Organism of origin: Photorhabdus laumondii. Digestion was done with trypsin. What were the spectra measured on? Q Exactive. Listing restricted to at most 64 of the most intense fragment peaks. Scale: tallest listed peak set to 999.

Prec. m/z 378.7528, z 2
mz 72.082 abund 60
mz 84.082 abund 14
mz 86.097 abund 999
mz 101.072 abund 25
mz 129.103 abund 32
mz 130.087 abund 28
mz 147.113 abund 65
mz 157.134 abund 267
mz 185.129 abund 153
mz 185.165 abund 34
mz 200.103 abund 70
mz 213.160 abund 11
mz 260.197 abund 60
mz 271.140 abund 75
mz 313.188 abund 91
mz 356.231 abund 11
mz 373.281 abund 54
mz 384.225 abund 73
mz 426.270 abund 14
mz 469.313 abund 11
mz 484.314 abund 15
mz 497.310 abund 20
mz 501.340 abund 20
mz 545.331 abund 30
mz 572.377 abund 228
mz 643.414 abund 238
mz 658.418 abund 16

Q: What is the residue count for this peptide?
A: Length: 7 residues.

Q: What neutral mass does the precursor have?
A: From (m/z − 1.00728) × 2 we get 755.491 Da.

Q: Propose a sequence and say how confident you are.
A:
1) LAAQLLK (almost certain, 99%)

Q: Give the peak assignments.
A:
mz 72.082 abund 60 [none]
mz 84.082 abund 14 [K-NH3 immonium]
mz 86.097 abund 999 [L/I immonium]
mz 101.072 abund 25 [Q immonium]
mz 129.103 abund 32 [y1-H2O+]
mz 130.087 abund 28 [y1-NH3+]
mz 147.113 abund 65 [y1+]
mz 157.134 abund 267 [a2+]
mz 185.129 abund 153 [b2+]
mz 185.165 abund 34 [none]
mz 200.103 abund 70 [internal AQ]
mz 213.160 abund 11 [none]
mz 260.197 abund 60 [y2+]
mz 271.140 abund 75 [internal AAQ]
mz 313.188 abund 91 [internal AQL]
mz 356.231 abund 11 [a4+]
mz 373.281 abund 54 [y3+]
mz 384.225 abund 73 [b4+]
mz 426.270 abund 14 [internal AQLL]
mz 469.313 abund 11 [a5+]
mz 484.314 abund 15 [y4-NH3+]
mz 497.310 abund 20 [b5+]
mz 501.340 abund 20 [y4+]
mz 545.331 abund 30 [none]
mz 572.377 abund 228 [y5+]
mz 643.414 abund 238 [y6+]
mz 658.418 abund 16 [none]

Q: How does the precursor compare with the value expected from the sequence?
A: That is an error of +0.7 ppm, since the calculated m/z is 378.7525.

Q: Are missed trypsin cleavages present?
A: No, none.

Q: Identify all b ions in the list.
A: b2, b4 and b5.